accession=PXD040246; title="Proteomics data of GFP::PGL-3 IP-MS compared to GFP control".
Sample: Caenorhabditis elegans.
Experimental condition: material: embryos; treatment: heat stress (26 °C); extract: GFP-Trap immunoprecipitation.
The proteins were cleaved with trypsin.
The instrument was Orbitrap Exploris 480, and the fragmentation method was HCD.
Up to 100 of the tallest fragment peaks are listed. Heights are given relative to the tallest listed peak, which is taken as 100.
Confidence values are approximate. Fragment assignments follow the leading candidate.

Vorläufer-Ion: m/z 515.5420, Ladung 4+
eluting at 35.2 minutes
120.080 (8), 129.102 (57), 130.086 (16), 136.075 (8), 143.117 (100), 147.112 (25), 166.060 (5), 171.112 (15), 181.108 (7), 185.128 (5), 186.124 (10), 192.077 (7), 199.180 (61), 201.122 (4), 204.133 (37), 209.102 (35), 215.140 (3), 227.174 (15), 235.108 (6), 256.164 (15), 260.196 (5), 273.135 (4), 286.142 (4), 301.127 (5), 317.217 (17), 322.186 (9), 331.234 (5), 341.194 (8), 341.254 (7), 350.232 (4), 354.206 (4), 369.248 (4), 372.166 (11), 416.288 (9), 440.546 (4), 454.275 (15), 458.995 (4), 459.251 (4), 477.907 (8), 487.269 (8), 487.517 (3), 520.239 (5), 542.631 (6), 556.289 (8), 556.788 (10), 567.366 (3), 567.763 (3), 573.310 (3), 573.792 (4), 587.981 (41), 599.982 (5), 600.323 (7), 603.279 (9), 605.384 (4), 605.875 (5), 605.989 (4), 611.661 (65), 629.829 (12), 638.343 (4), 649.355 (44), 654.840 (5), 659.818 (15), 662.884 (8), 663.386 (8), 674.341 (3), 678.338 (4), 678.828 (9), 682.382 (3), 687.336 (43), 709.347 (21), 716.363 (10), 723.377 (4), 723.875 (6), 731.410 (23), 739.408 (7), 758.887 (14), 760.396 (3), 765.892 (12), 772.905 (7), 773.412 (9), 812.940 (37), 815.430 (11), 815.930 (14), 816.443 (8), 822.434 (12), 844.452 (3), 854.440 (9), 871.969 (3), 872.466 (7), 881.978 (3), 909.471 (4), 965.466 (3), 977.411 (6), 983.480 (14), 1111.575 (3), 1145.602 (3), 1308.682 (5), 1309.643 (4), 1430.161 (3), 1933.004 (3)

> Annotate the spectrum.
- y_1-H2O, 129.102
- y_1-NH3, 130.086
- Imm-Y, 136.075
- y_1, 147.112
- y_2-H2O, 186.124
- a_2, 199.180
- y_2, 204.133
- b_2, 227.174
- y_3, 317.217
- int. LAH, 322.186
- int. VVLG, 369.248
- int. AHY, 372.166
- y_4, 416.288
- y_16⁴⁺, 458.995
- y_16⁴⁺+i, 459.251
- b_12³⁺, 477.907
- y_17⁴⁺, 487.269
- y_17⁴⁺+i, 487.517
- y_15³⁺, 587.981
- y_16³⁺, 611.661
- b_17³⁺, 638.343
- y_17³⁺, 649.355
- y_12²⁺, 662.884
- y_12²⁺+i, 663.386
- b_12²⁺, 716.363
- y_13²⁺, 731.410
- b_13²⁺, 772.905
- b_13²⁺+i, 773.412
- y_14²⁺, 812.940
- b_14²⁺, 822.434
- b_15²⁺, 871.969
- y_15-H2O²⁺, 872.466

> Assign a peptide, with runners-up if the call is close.
LLAHYHDNVRPDIVVLGK 99%